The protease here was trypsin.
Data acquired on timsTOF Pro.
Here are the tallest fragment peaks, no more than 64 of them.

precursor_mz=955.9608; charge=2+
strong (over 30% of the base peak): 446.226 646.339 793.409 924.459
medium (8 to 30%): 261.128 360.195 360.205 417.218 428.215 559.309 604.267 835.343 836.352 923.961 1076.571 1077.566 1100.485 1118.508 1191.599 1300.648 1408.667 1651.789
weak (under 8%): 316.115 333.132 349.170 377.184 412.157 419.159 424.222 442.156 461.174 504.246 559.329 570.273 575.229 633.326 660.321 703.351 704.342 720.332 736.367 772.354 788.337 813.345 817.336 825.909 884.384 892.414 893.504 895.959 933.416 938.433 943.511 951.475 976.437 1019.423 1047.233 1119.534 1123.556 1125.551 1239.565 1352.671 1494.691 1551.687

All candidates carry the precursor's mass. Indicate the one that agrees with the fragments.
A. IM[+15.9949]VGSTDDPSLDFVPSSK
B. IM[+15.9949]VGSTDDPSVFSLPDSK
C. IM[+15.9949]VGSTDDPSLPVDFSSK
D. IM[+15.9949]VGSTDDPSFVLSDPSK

Option B: IM[+15.9949]VGSTDDPSVFSLPDSK.

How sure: 0.99
Peak labels: 261.128 (b(2)); 349.170 (y(3)); 360.195 (b(3)); 417.218 (b(4)); 428.215 (y(4)-H2O); 446.226 (y(4)); 504.246 (b(5)); 559.309 (y(5)); 646.339 (y(6)); 704.342 (y(13)^2+); 720.332 (b(7)); 793.409 (y(7)); 817.336 (b(8)-H2O); 825.909 (y(16)^2+); 835.343 (b(8)); 923.961 (p-CH4SO^2+); 924.459 (p-CH4SO^2+ 13C); 1019.423 (b(10)); 1076.571 (y(10)); 1100.485 (b(11)-H2O); 1118.508 (b(11)); 1191.599 (y(11)); 1494.691 (y(14)); 1551.687 (y(15))